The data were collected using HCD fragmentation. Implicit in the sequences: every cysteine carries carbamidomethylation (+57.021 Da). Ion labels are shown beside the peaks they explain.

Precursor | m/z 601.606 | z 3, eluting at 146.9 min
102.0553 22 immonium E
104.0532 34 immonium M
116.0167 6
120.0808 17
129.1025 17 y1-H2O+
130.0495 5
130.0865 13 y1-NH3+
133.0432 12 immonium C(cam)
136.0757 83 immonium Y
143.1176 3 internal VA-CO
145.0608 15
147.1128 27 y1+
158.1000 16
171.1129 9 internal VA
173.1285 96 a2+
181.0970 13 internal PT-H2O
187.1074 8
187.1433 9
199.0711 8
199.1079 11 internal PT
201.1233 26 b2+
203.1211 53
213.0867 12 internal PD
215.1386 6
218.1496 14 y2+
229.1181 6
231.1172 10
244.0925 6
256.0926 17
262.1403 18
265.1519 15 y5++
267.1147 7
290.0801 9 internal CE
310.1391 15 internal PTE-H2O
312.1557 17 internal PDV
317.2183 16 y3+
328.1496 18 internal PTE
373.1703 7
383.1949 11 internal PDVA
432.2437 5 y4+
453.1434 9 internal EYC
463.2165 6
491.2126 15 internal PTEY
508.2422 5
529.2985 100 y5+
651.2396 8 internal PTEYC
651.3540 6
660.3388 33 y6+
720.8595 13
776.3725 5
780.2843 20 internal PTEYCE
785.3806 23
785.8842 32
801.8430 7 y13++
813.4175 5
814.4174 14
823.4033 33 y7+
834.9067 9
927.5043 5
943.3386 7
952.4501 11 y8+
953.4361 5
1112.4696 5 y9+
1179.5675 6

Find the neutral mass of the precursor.
A neutral mass of 1801.796 Da follows from (m/z − 1.00728) × 3.

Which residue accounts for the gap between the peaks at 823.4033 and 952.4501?
Observed difference: 129.0468. Matching residue: glutamate (E). Residue mass: 129.0426.

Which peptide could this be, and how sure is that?
SLPTEYCEYMPDVAK (confidence 99%)

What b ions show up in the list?
b2.